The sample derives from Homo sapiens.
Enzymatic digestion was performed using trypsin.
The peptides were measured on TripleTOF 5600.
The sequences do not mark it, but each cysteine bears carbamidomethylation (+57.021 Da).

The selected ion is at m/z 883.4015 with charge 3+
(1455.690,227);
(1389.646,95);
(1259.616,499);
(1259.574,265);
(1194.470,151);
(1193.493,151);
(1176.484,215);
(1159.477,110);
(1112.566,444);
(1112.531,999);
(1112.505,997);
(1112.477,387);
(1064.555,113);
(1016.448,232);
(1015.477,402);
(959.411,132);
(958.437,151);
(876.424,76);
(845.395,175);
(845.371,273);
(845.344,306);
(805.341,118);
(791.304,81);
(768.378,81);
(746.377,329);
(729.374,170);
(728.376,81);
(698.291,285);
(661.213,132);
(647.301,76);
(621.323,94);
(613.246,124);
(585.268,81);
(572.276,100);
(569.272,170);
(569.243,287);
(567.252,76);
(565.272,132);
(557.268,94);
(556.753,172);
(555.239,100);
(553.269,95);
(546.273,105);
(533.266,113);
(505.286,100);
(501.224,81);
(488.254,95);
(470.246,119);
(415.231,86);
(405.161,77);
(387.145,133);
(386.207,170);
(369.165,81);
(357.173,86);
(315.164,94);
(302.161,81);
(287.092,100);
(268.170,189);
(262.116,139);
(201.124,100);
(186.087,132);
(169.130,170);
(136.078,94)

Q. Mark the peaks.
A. 569.243 y4 | 698.291 y5 | 845.371 y6 | 958.437 y7 | 1015.477 y8 | 1112.531 y9 | 556.753 y9++ | 1259.574 y10 | 1455.690 y12 | 201.124 b2 | 315.164 b3 | 386.207 b4 | 533.266 b5 | 647.301 b6 | 746.377 b7 | 1193.493 b11 | 405.161 y3-NH3 | 728.376 b7-H2O | 1016.448 b10-NH3 | 1176.484 b11-NH3 | 387.145 VGDD internal | 415.231 FPGL internal

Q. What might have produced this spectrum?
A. SLNAFNVGDDCPVFPGLFEFCSR, 99%

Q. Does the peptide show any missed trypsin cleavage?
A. It has none.

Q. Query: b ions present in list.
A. b2, b3, b4, b5, b6, b7 and b11.

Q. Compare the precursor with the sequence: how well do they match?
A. From the calculated m/z, 883.4018, an error of -0.3 ppm follows.